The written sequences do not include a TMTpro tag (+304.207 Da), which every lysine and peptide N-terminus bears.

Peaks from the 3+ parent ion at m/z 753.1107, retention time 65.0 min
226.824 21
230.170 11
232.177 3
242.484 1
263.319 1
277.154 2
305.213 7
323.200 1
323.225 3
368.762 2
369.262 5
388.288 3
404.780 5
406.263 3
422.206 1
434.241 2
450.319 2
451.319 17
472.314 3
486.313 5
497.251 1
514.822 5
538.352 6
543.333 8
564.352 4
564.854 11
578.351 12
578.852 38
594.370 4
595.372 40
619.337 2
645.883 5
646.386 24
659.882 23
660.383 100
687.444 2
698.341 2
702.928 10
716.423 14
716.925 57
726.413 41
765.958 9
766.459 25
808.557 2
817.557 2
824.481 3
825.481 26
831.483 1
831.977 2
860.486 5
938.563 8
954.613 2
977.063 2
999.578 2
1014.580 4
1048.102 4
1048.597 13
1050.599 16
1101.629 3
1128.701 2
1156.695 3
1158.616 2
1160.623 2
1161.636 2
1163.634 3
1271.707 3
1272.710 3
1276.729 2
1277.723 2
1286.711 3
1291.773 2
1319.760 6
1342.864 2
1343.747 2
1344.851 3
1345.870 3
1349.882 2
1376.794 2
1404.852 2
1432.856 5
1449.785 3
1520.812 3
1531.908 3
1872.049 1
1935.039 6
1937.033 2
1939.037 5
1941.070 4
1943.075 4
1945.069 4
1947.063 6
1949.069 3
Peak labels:
| m/z | ion |
|---|---|
| 277.154 | internal YI |
| 305.213 | intact tag |
| 369.262 | b1++ |
| 404.780 | b2++ |
| 451.319 | y1 |
| 486.313 | b3++ |
| 514.822 | b4++ |
| 538.352 | y2 |
| 543.333 | b5++ |
| 578.351 | y3-NH3 |
| 578.852 | b6++ |
| 595.372 | y3 |
| 660.383 | b7++ |
| 716.925 | b8++ |
| 726.413 | y4 |
| 766.459 | b9++ |
| 808.557 | b2 |
| 825.481 | y5 |
| 831.977 | b10++ |
| 860.486 | b11++ |
| 938.563 | y6 |
| 1101.629 | y7 |
| 1128.701 | a6 |
| 1156.695 | b6 |
| 1286.711 | y10 |
| 1319.760 | b7 |
| 1404.852 | a8 |
| 1432.856 | b8 |
| 1520.812 | y12 |
| 1531.908 | b9 |
Best candidate: KAYGGAYIVMGSK [99%]
Mods: only the fixed ones
Precursor mass error: -0.9 ppm
Backbone bonds with an ion: 12 of 12
Protein's organism: Bdellovibrio bacteriovorus

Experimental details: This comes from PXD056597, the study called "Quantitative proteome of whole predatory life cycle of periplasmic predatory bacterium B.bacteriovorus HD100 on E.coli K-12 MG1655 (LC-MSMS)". Origin (species): Bdellovibrio bacteriovorus HD100. Digested with trypsin. Data acquired on Orbitrap Fusion Lumos.